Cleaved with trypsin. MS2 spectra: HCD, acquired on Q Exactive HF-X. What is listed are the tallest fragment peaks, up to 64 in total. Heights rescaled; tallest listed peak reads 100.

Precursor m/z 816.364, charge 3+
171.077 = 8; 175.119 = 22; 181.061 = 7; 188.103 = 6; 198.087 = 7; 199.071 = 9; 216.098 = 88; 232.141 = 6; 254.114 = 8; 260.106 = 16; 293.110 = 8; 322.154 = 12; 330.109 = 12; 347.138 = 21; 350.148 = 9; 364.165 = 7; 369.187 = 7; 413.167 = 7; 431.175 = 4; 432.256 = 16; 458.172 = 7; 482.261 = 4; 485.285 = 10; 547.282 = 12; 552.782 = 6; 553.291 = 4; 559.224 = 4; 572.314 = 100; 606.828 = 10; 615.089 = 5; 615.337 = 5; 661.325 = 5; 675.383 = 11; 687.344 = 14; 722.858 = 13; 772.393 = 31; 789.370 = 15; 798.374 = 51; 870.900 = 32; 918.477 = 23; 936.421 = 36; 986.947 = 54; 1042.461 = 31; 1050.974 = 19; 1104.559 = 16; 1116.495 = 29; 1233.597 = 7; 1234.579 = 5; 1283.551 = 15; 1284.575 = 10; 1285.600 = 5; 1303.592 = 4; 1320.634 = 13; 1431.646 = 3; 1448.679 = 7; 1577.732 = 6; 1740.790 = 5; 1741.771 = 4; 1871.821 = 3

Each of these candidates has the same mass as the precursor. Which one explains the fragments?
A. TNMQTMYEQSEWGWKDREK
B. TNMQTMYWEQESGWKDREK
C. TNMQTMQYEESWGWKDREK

The answer is A, TNMQTMYEQSEWGWKDREK.

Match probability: 99%
Explained peaks: 432.256 y3 +REK, 547.282 y4 +D, 675.383 y5 +K, 918.477 y7 +GW, 1104.559 y8 +W, 552.782 y8^2, 1233.597 y9 +E, 1320.634 y10 +S, 1448.679 y11 +Q, 1577.732 y12 +E, 789.370 y12^2, 1740.790 y13 +Y, 870.900 y13^2, 1871.821 y14 +M, 936.421 y14^2, 986.947 y15^2 +T, 1050.974 y16^2 +Q, 1116.495 y17^2 +M, 216.098 b2 +TN, 347.138 b3 +M, 1042.461 y16-NH3^2, 198.087 b2-H2O, 199.071 b2-NH3, 330.109 b3-NH3, 458.172 b4-NH3, 188.103 a2, 260.106 int MQ, 293.110 int YE